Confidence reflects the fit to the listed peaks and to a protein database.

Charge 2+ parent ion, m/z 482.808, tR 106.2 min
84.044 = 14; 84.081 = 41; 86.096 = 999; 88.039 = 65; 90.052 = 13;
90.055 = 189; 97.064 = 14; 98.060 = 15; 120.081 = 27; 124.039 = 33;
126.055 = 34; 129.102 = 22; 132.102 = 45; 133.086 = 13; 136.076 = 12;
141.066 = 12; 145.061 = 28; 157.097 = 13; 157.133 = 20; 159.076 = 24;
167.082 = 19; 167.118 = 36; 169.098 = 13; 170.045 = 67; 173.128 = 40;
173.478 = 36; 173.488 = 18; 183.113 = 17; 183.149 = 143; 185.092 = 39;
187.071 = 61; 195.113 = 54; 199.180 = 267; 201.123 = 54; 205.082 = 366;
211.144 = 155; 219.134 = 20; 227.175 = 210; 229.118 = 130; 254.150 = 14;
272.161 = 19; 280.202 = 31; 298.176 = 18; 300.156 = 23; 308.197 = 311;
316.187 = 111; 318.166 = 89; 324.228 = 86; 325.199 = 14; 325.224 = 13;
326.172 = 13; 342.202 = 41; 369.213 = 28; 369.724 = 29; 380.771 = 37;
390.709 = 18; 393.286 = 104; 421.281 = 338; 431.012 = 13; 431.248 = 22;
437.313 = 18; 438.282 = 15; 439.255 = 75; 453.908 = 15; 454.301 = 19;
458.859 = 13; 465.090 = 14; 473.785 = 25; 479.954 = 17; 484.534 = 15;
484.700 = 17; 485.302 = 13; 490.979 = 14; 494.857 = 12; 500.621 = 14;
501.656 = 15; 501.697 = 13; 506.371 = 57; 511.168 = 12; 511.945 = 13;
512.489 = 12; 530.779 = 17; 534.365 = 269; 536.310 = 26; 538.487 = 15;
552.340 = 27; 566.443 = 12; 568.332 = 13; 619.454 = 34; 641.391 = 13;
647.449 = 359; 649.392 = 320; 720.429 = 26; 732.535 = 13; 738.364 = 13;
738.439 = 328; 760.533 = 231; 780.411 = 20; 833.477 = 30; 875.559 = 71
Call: LLPPIILDA, confident, 99%
Modified residues: none
Elemental formula: C47H81N9O12
Theoretical neutral mass: 963.6005 Da
Explained intensity: 79%
Protein: Sodium/hydrogen exchanger 1 (SLC9A1, P19634)
Precursor neutral mass: 963.601 Da
Fragment matches:
86.096 imm L/I
88.039 imm D
90.055 y1+
167.118 internal-PP-CO
183.149 internal-LP-CO
187.071 y2-H2O+
195.113 internal-PP
199.180 a2+
201.123 internal-LD-CO
205.082 y2+
211.144 internal-LP
227.175 b2+
229.118 internal-LD
300.156 y3-H2O+
308.197 internal-LPP
318.166 y3+
324.228 b3+
342.202 internal-ILD
393.286 a4+
421.281 b4+
431.248 y4+
437.313 internal-PIIL
506.371 a5+
534.365 b5+
552.340 internal-PIILD
619.454 a6+
641.391 y6+
647.449 b6+
649.392 internal-PPIILD
720.429 y7-H2O+
732.535 a7+
738.439 y7+
760.533 b7+
875.559 b8+

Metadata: Material from Homo sapiens was analysed. Sample details: run type: fraction series; strain: SK-N-MC expressing HLA-A*02:01; material: cells; health: Ewing sarcoma; treatment: interferon gamma; dose: 100 IU/mL; time: 24 h; extract: HLA class I peptides (bb7.2 immunoprecipitation); fraction: 6. Proteolytic digestion was not part of the sample preparation. Mass spectrometer: Orbitrap Fusion. Fragmentation method: HCD.